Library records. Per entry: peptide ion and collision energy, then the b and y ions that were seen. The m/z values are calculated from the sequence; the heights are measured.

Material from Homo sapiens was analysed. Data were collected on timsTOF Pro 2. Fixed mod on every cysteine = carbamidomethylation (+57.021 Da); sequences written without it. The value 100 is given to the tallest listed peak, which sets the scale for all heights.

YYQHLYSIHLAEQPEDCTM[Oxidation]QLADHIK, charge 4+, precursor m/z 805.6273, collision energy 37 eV
(348.706 40) y6 2+; (397.256 100) y3; (486.253 38) y8 2+; (512.283 56) y4; (536.776 13) y9 2+;
(583.320 65) y5; (592.251 13) b4; (603.291 37) b9 2+; (616.792 13) y10 2+; (696.404 60) y6;
(823.902 76) b13 2+; (971.498 25) y8; (1072.546 57) y9; (1205.574 85) b9; (1318.658 12) b10;
(1389.695 13) b11

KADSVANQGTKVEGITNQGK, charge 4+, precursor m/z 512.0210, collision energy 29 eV
(315.166 86) b3; (446.236 100) y4; (547.283 79) y5; (572.304 50) b6; (616.336 82) y12 2+;
(846.432 43) y8

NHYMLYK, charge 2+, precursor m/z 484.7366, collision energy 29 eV
(415.172 83) b3; (546.213 100) b4; (554.301 59) y4; (659.297 85) b5; (717.364 17) y5;
(854.423 80) y6

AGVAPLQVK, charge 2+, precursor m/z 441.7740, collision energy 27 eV
(228.134 32) b3; (246.181 8) y2; (299.171 4) b4; (374.240 10) y3; (487.324 39) y4;
(509.308 41) b6; (584.377 100) y5; (655.414 72) y6; (736.435 4) b8; (754.482 21) y7;
(811.504 4) y8

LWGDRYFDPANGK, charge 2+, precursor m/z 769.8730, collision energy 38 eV
(318.177 27) y3; (389.214 19) y4; (486.267 100) y5; (601.294 32) y6; (938.452 24) b7;
(1053.479 54) b8; (1150.532 32) b9; (1221.569 36) b10; (1239.575 43) y11; (1335.612 27) b11